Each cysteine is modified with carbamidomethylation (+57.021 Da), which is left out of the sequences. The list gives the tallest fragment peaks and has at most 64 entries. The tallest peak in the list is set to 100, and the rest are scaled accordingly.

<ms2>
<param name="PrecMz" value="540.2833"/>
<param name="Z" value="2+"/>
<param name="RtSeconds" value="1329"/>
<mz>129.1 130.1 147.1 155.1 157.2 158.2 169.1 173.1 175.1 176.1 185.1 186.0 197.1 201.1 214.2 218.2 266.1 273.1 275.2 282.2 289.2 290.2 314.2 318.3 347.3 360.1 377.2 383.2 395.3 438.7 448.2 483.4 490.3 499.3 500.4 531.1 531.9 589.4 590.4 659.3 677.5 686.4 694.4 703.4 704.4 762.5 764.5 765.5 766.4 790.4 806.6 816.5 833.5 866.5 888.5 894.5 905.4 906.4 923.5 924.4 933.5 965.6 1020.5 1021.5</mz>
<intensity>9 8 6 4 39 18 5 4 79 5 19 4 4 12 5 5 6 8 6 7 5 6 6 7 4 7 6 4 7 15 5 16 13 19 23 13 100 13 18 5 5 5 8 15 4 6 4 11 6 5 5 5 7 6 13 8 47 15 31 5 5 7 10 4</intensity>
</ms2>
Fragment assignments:
| m/z | ion |
|---|---|
| 129.1 | a_1 |
| 157.2 | y_1-H2O |
| 175.1 | y_1 |
| 197.1 | b_2-NH3 |
| 214.2 | b_2 |
| 273.1 | y_2-NH3 |
| 290.2 | y_2 |
| 490.3 | b_4 |
| 531.1 | prec-H2O^2 |
| 589.4 | b_5 |
| 590.4 | y_5 |
| 703.4 | y_6 or b_6 |
| 790.4 | b_7 |
| 866.5 | y_7 |
| 888.5 | b_8-NH3 |
| 905.4 | b_8 |
| 906.4 | b_8+i |
| 923.5 | y_8 |
| 924.4 | y_8+i |
Peptide: RGYIVNSDR (confidence 99%)
Modifications: none
Chemical formula: C45H74N16O15
Precursor mass error: +0.1 ppm
Explained intensity: 44%
Bond coverage: 6 of 8
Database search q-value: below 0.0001
Protein: PgPepO oligopeptidase Metallo peptidase MEROPS family M13 (MSMEI_0227, I7FCS2)
Location: 428-436
Taxon: Mycolicibacterium smegmatis
Neutral mass: 1078.552 Da
Residues the ladder does not order: Y3-I4, N6-S7

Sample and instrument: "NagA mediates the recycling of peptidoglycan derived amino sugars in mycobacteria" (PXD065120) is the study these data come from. Biological source: Mycolicibacterium smegmatis. The sample: material: whole cells; medium: Middlebrook 7H9; time: mid-exponential phase (OD600 0.8); genotype: nagA deletion mutant. The digest was prepared with trypsin. Acquisition was done on Orbitrap Fusion. Fragment m/z values are accurate only to about 0.5.